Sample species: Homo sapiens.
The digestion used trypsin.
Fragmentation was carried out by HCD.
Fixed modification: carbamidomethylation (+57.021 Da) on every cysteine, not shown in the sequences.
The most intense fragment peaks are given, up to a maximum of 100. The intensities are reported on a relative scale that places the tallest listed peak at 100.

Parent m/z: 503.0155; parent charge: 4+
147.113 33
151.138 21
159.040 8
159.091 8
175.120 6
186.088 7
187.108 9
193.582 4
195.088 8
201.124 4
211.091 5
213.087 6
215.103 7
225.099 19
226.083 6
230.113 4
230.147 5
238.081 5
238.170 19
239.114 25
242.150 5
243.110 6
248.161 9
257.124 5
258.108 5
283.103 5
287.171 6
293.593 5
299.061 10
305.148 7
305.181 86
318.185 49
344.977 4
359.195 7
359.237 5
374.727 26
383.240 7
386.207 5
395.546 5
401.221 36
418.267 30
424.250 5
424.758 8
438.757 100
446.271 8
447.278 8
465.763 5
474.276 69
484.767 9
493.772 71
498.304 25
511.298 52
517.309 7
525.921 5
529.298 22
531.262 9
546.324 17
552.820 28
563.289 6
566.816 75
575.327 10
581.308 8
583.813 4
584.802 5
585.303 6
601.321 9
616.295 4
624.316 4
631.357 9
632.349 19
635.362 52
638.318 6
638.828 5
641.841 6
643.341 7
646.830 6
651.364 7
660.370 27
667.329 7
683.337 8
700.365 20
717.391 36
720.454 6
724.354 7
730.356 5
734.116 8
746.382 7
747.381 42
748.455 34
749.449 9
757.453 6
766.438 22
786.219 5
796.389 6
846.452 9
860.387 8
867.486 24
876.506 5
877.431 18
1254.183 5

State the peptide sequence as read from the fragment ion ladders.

A precursor at m/z 503.0155 with charge 4+ means a neutral mass of 2008.033 Da.

y ladder (C-terminus first), start = water + proton (19.018):
y1 147.113: +128.095 = K
y2 248.161: +101.048 = T
y3 305.181: +57.020 = G
y4 418.267: +113.086 = L/I
y5 546.324: +128.057 = Q
y6 660.370: +114.046 = N
y7 717.391: +57.021 = G
y8 877.431: +160.040 = C(+57.02)
Final y -> MH+: 1131.61 = a gap that this step does not resolve

Beginning at a proton (1.007), read the b ions from the N-terminus:
b ion 498.304: +497.297 = a gap that this step does not resolve
b ion 635.362: +137.058 = H
b ion 748.455: +113.093 = L/I
b ion 876.506: +128.051 = Q

The complement of y 877.431 lies 256.11 from b 876.506: a gap consistent with Q + Q

Combined: <497.297>HLQ<256.11>CGNQLGTK. These steps give only the mass of each gap. Each L may be isoleucine.

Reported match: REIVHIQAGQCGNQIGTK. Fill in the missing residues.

The gap of 497.297 is REIV, calculated 497.296.
The gap of 256.11 is AGQ, calculated 256.117.
Calculated mass 2008.027 Da; observed 2008.033 Da.

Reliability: 99%
Fragment matches:
  438.76 b7++
  305.18 y3+
  566.82 b10++
  474.28 b8++
  635.36 b5+
  318.19 b5++
  717.39 y7+
  748.46 b6+
  147.11 y1+
  418.27 y4+
  660.37 y6+
  374.73 b6++
  498.30 b4+
  529.30 y5-NH3+
  700.37 y7-NH3+
  877.43 y8+
  546.32 y5+
  248.16 y2+
  531.26 b14+++
  860.39 y8-NH3+
  186.09 int GQ
  359.20 y7++
  643.34 y6-NH3+
  796.39 b14++
  638.32 b11-NH3++
  243.11 int NQ
  646.83 b11++
  287.17 y3-H2O+
  720.45 a6+
  257.12 int QAG
  465.76 b8-NH3++
  242.15 int IQ
  876.51 b7+
  230.15 y2-H2O+
  201.12 y4-NH3++